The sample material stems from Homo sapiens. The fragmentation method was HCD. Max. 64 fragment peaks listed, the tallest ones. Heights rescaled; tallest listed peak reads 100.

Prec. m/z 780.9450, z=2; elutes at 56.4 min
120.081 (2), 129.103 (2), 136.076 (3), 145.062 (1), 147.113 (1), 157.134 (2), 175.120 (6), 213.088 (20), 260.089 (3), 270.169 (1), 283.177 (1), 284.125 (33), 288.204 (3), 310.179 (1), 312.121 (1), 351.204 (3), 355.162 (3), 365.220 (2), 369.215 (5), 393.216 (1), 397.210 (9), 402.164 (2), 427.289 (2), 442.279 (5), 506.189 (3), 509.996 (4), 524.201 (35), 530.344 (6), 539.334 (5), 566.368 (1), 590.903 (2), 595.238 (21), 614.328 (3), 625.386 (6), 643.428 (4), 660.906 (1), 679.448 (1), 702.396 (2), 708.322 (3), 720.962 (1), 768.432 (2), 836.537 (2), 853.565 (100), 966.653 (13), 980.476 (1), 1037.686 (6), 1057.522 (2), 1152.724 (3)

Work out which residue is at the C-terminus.
The residue is asparagine (N).

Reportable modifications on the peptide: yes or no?
Modified: yes (cyclisation to pyroglutamate on the N-terminus).

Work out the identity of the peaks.
530.344,y4
643.428,y5 +L
853.565,y7 +PL
427.289,y7++
966.653,y8 +L
1037.686,y9 +A
1152.724,y10 +D
625.386,y11++ +P
660.906,y12++ +A
312.121,b3 +(-17.03)-QEA
524.201,b5 +PD
595.238,b6 +A
708.322,b7 +L
836.537,y7-NH3
506.189,b5-H2O
213.088,a2
284.125,a3
355.162,int. APDA
397.210,int. PDAL

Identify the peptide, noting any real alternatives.
- (-17.03)-QEAPDALPLLKIRN, probability 99%

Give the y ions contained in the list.
y4, y5, y7, y8, y9, y10, y11 and y12.